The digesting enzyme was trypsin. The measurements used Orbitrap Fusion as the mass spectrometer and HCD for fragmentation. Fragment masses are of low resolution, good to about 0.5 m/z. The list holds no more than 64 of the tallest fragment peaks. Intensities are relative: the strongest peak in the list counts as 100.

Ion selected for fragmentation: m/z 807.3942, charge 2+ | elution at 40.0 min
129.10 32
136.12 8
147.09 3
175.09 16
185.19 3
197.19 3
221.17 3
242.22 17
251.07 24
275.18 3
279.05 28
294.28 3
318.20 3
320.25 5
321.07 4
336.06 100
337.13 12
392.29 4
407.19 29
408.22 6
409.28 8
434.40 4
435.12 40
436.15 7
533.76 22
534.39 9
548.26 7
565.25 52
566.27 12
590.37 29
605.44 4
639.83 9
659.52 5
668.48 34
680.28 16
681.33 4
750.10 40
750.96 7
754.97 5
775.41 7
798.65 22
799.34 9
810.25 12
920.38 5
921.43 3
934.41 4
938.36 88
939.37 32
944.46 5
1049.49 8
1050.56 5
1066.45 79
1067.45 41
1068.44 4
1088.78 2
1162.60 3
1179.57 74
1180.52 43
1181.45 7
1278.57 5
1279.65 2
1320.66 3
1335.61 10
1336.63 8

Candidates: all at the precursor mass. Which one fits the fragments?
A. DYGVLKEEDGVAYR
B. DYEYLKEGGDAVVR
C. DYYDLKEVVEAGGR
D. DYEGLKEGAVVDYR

Candidate A, DYGVLKEEDGVAYR. b and y ions matched to peaks: 20 for A, 7 for B, 8 for C and 6 for D.

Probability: 0.99
Peak assignments: 175.09 (y1+) | 409.28 (y3+) | 565.25 (y5+) | 680.28 (y6+) | 938.36 (y8+) | 1066.45 (y9+) | 533.76 (y9++) | 1179.57 (y10+) | 590.37 (y10++) | 1278.57 (y11+) | 639.83 (y11++) | 1335.61 (y12+) | 668.48 (y12++) | 750.10 (y13++) | 279.05 (b2+) | 336.06 (b3+) | 435.12 (b4+) | 934.41 (b8+) | 1049.49 (b9+) | 320.25 (y2-H2O+) | 920.38 (y8-H2O+) | 1162.60 (y10-NH3+) | 318.20 (b3-H2O+) | 251.07 (a2+) | 407.19 (a4+) | 798.65 (parent-H2O++) | 799.34 (parent-NH3++) | 136.12 (imm(Y)) | 436.15 (b4+ 13C) | 566.27 (y5+ 13C) | 681.33 (y6+ 13C) | 939.37 (y8+ 13C) | 1050.56 (b9+ 13C) | 1067.45 (y9+ 13C) | 1180.52 (y10+ 13C) | 1279.65 (y11+ 13C) | 1336.63 (y12+ 13C)